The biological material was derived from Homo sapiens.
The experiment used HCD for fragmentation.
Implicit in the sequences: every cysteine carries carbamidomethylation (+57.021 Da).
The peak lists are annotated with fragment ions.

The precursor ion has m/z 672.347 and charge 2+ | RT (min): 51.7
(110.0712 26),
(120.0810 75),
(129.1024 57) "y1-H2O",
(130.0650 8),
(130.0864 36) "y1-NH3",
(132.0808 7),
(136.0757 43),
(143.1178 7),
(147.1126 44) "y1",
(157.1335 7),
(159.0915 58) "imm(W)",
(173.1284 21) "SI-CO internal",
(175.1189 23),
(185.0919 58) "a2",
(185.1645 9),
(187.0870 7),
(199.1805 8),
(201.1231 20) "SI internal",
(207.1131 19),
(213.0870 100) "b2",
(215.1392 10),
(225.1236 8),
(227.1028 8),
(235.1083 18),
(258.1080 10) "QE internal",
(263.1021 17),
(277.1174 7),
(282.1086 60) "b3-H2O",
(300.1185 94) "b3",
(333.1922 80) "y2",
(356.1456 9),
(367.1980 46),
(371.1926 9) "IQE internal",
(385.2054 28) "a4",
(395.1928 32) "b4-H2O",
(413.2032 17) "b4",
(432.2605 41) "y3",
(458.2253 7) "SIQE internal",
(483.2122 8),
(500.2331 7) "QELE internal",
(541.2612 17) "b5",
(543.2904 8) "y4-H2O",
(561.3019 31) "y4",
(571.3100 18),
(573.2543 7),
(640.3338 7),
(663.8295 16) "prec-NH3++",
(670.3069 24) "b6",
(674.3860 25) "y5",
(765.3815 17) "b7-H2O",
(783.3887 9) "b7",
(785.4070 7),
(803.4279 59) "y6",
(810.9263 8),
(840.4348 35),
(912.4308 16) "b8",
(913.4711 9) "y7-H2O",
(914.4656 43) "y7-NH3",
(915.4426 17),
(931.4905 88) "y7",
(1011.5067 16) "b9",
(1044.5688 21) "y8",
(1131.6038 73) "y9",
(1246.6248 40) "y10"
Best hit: PDSIQELEVWK
Assignment confidence: confident, 99%
Could also be: none in contention
PTMs: none
Elemental formula: C61H94N14O20
Monoisotopic mass: 1342.6769 Da
Bond coverage: 10 of 10
Measured neutral mass: 1342.679 Da
Order taken from the database: none